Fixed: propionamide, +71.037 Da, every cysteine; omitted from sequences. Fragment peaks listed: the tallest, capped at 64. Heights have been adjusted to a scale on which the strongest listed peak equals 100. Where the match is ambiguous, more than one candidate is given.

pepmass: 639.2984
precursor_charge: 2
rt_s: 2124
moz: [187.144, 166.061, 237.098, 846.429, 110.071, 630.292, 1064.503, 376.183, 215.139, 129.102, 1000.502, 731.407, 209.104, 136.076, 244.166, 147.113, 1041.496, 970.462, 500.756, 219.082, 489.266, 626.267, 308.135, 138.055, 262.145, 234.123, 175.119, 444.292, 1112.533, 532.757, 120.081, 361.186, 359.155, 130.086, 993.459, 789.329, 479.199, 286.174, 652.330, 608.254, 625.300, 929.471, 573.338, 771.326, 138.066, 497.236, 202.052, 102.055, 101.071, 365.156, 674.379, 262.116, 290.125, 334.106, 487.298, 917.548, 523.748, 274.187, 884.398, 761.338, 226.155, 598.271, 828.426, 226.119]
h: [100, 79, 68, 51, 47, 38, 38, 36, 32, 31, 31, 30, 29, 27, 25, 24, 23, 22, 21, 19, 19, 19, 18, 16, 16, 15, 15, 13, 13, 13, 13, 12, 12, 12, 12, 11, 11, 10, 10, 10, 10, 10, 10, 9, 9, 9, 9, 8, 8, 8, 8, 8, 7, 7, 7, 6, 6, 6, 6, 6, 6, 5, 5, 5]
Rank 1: (+27.99)-HAAGNFYINDK (very likely)
Modified residues: formylation on the N-terminus
Molecular formula: C57H80N16O18
Calculated monoisotopic mass: 1276.5837 Da
Explained intensity: 53%
Cleavages seen: 9 of 10
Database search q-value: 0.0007
Protein match: Delta-1-pyrroline-5-carboxylate dehydrogenase, mitochondrial (ALDH4A1, A7YWE4)
Taxon: Bos taurus
Order not shown by the fragments: N9-D10
Labelled peaks: immonium H at 110.071, immonium F at 120.081, y(1)-H2O+ at 129.102, y(1)-NH3+ at 130.086, immonium Y at 136.076, a(1)+ at 138.066, y(1)+ at 147.113, b(1)+ at 166.061, a(2)+ at 209.104, internal NF-CO at 234.123, b(2)+ at 237.098, internal NF at 262.116, b(3)-H2O+ at 290.125, b(3)+ at 308.135, y(3)-NH3+ at 359.155, b(4)+ at 365.156, y(3)+ at 376.183, b(5)+ at 479.199, y(4)+ at 489.266, a(6)+ at 598.271, b(6)-H2O+ at 608.254, b(6)+ at 626.267, prec-H2O++ at 630.292, y(5)+ at 652.330, a(7)+ at 761.338, b(7)-H2O+ at 771.326, b(7)+ at 789.329, b(8)-H2O+ at 884.398, y(8)+ at 970.462, y(9)+ at 1041.496, y(10)+ at 1112.533

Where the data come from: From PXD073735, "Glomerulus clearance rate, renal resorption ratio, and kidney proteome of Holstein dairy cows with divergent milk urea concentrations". Sample: Bos taurus. Sample conditions: strain: German Holstein; material: kidney cortex and medulla; medium: total mixed ration, 15% crude protein. Protein digestion was performed with trypsin. The mass spectrometer used for acquisition was Q Exactive HF.